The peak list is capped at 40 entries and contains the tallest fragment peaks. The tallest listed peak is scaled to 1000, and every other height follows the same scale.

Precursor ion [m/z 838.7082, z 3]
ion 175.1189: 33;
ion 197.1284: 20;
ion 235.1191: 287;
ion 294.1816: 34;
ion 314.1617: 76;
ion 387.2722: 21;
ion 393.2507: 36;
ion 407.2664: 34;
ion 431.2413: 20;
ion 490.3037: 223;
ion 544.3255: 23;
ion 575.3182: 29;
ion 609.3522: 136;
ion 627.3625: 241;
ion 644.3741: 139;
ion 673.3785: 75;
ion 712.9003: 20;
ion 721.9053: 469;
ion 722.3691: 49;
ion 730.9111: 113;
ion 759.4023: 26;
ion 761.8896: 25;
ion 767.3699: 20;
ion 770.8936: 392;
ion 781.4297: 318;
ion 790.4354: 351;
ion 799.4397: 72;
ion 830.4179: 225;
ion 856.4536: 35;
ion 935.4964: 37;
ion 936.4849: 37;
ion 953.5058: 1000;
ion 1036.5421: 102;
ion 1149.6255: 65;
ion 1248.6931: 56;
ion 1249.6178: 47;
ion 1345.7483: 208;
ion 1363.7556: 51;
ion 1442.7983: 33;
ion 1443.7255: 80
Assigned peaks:
175.1189: y1+
767.3699: y6+
1249.6178: y11+
Candidate sequences:
1) C(cam)PSDPYKHS(ph)LPSQAVNDSYLR (possible, 40%)
2) C(cam)PS(ph)DPYKHSLPSQAVNDSYLR (unlikely, 10%)
3) C(cam)PSDPY(ph)KHSLPSQAVNDSYLR (unlikely, 10%)
4) none of these (possible, 40%)
Precursor neutral mass: 2513.103 Da

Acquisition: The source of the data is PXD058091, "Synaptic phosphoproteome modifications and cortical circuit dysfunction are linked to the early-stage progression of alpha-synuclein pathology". The sample originates from Mus musculus. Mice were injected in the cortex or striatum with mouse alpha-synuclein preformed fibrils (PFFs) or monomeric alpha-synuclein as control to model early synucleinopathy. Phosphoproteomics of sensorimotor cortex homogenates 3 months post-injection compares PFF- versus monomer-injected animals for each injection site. Sample details: strain: C57; material: sensorimotor cortex homogenate; treatment: alpha-synuclein preformed fibrils; time: 3 months post-injection; extract: phosphopeptide enrichment (PolyMAC). Protease for the digest: trypsin. Precursors were fragmented using HCD; instrument: Orbitrap Fusion Lumos.